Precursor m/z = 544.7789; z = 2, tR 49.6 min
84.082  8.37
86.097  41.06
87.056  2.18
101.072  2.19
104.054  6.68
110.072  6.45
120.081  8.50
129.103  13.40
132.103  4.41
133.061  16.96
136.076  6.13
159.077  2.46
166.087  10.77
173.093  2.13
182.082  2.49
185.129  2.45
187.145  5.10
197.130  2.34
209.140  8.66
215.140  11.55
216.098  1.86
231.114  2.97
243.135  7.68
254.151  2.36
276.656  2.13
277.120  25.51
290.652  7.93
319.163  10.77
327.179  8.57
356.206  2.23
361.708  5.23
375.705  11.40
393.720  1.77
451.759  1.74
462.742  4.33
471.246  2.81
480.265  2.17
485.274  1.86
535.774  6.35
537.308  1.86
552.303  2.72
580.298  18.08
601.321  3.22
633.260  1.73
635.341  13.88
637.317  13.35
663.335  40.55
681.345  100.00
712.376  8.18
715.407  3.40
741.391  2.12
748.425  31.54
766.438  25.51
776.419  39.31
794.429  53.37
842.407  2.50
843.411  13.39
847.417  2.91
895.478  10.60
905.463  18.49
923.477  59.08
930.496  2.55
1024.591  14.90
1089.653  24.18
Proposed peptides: {"AQRSHTLEF": "very high, 99%"}
Modifications: none
Chemical formula: C47H73N15O15
Calculated monoisotopic mass: 1087.5411 Da
Precursor error: +2.0 ppm
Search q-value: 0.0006
Protein: Protein LRATD2 (LRATD2, Q96KN1)
Position in protein: 236-244
Taxon: Homo sapiens
Measured neutral mass: 1087.543 Da
What each peak is:
84.082  8.37 ?
86.097  41.06 imm L/I
87.056  2.18 ?
101.072  2.19 imm Q
104.054  6.68 ?
110.072  6.45 imm H
120.081  8.50 imm F
129.103  13.40 ?
132.103  4.41 ?
133.061  16.96 ?
136.076  6.13 ?
159.077  2.46 ?
166.087  10.77 y1
173.093  2.13 ?
182.082  2.49 ?
185.129  2.45 ?
187.145  5.10 int TL-CO
197.130  2.34 int TL-H2O
209.140  8.66 ?
215.140  11.55 int TL
216.098  1.86 ?
231.114  2.97 ?
243.135  7.68 int LE
254.151  2.36 ?
276.656  2.13 ?
277.120  25.51 y2-H2O
290.652  7.93 b5²⁺
319.163  10.77 ?
327.179  8.57 ?
356.206  2.23 b3
361.708  5.23 ?
375.705  11.40 ?
393.720  1.77 ?
451.759  1.74 ?
462.742  4.33 ?
471.246  2.81 ?
480.265  2.17 ?
485.274  1.86 ?
535.774  6.35 prec-H2O²⁺
537.308  1.86 ?
552.303  2.72 a5
580.298  18.08 b5
601.321  3.22 ?
633.260  1.73 ?
635.341  13.88 ?
637.317  13.35 ?
663.335  40.55 b6-H2O
681.345  100.00 b6
712.376  8.18 ?
715.407  3.40 ?
741.391  2.12 ?
748.425  31.54 ?
766.438  25.51 a7
776.419  39.31 b7-H2O
794.429  53.37 b7
842.407  2.50 ?
843.411  13.39 ?
847.417  2.91 ?
895.478  10.60 a8
905.463  18.49 b8-H2O
923.477  59.08 b8
930.496  2.55 ?
1024.591  14.90 ?
1089.653  24.18 ?

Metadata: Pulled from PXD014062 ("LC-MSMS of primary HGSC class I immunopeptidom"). Sampled organism(s): Homo sapiens. Survey of the MHC class I immunopeptidome of primary high-grade serous ovarian cancer tumors to find tumor-specific antigens, including those from non-exonic and aberrantly expressed sequences. Each tumor was analysed separately, with some tumors injected twice; there are no treatment or control groups. Was there a digestion step? No, the peptides were measured without protease treatment. Spectra from Q Exactive HF.